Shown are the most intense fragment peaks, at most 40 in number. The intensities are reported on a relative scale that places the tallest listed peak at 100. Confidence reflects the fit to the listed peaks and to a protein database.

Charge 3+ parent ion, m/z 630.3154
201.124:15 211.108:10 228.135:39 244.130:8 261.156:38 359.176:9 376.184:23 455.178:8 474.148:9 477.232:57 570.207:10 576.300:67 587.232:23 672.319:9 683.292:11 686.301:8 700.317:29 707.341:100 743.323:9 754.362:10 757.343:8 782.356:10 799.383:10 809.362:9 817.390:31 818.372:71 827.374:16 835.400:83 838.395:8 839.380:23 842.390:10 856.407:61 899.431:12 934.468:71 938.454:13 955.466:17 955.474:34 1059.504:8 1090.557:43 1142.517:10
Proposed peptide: LNEDDLVGVVQMVTDNK (99%)
Modified residues: none
Precursor mass error: -0.2 ppm
Matched intensity: 89%
Organism: Saccharomyces cerevisiae
Marked peaks:
261.156,y2 +NK
376.184,y3 +D
477.232,y4 +T
576.300,y5 +V
707.341,y6 +M
835.400,y7 +Q
934.468,y8 +V
1090.557,y10 +GV
228.135,b2 +LN
587.232,b5 +EDD
700.317,b6 +L
799.383,b7 +V
856.407,b8 +G
955.474,b9 +V
244.130,y2-NH3
817.390,y7-H2O
818.372,y7-NH3
211.108,b2-NH3
455.178,b4-NH3
570.207,b5-NH3
683.292,b6-NH3
782.356,b7-NH3
838.395,b8-H2O
839.380,b8-NH3
938.454,b9-NH3
672.319,a6
201.124,int VT
359.176,int VQM
474.148,int NEDD

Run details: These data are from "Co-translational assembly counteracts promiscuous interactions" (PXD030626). Sample from Saccharomyces cerevisiae. Sample details: material: affinity pull-down eluate. Cleaved with trypsin. Run on Orbitrap Fusion Lumos. Multiply charged fragments may be listed at their singly charged m/z, since the data were charge-deconvoluted.